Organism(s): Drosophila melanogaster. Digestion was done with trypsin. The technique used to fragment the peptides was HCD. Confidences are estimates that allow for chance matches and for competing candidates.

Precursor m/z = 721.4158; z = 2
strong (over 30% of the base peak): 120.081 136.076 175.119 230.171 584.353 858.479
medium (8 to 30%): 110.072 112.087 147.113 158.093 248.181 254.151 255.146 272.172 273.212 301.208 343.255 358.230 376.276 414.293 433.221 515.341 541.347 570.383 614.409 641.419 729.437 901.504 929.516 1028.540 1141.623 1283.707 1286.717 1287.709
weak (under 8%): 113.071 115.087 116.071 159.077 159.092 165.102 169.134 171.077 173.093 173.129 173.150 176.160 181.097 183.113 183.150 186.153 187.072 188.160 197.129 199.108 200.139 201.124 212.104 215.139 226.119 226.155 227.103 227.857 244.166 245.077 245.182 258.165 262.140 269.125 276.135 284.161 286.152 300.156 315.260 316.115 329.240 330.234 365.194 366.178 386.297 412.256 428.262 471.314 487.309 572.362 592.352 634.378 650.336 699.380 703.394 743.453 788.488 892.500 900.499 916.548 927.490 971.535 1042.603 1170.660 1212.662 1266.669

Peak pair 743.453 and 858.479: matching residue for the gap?
Measured gap 115.026 versus residue mass 115.027: a match to aspartate (D).

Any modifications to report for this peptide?
Yes, modified as follows: a TMT 6/10/11-plex tag on the N-terminus.

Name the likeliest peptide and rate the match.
{"[TMT6plex]-ALTVEDALQPR": 0.99}

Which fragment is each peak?
* 175.12 = y1
* 272.17 = y2
* 584.35 = y5
* 699.38 = y6
* 927.49 = y8
* 1028.54 = y9
* 1141.62 = y10
* 301.21 = b1
* 414.29 = b2
* 515.34 = b3
* 614.41 = b4
* 743.45 = b5
* 858.48 = b6
* 929.52 = b7
* 1042.60 = b8
* 1170.66 = b9
* 158.09 = y1-NH3
* 255.15 = y2-NH3
* 273.21 = a1
* 386.30 = a2
* 300.16 = int DAL
* 316.12 = int EDA
* 112.09 = imm. R-NH3
* 230.17 = intact tag

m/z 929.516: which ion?
The m/z 929.516 peak is b7, meaning the first 7 residues (ALTVEDA), charge 1+.

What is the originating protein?
RE67480p (CG5116, Q8SYD1), residues 314 to 324 (shared; other genes: 1).